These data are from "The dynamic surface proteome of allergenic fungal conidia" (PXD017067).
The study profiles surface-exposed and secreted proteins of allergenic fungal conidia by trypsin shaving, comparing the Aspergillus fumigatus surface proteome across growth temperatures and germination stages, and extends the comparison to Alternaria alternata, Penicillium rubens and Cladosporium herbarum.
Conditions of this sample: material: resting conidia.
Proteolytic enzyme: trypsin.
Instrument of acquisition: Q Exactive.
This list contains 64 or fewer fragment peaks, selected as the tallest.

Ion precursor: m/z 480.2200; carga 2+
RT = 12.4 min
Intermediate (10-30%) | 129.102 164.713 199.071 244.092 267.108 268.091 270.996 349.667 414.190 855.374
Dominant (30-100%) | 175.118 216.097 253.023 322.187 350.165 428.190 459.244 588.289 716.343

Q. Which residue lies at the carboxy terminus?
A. Arginine, written R.

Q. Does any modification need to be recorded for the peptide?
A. No, nothing to report.

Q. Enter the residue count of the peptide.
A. Peptide length = 7 residues.

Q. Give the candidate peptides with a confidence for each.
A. NEQEHFR
Probability: 0.99

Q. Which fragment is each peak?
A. 175.118 [y1]; 216.097 [a2]; 244.092 [b2]; 267.108 [internal EH]; 322.187 [y2]; 349.667 [y5-H2O^2+]; 350.165 [y5-NH3^2+]; 414.190 [y6-H2O^2+]; 459.244 [y3]; 588.289 [y4]; 716.343 [y5]

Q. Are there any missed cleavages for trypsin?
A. No, none.

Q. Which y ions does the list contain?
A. y1, y2, y3, y4 and y5.

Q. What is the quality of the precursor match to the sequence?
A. The mass error is -0.3 ppm, as the calculated m/z is 480.2201.

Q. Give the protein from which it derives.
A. Probable beta-glucosidase E (bglE, Q4WD56, Aspergillus fumigatus), residues 365 to 371 (other genes whose proteins hold it: 10).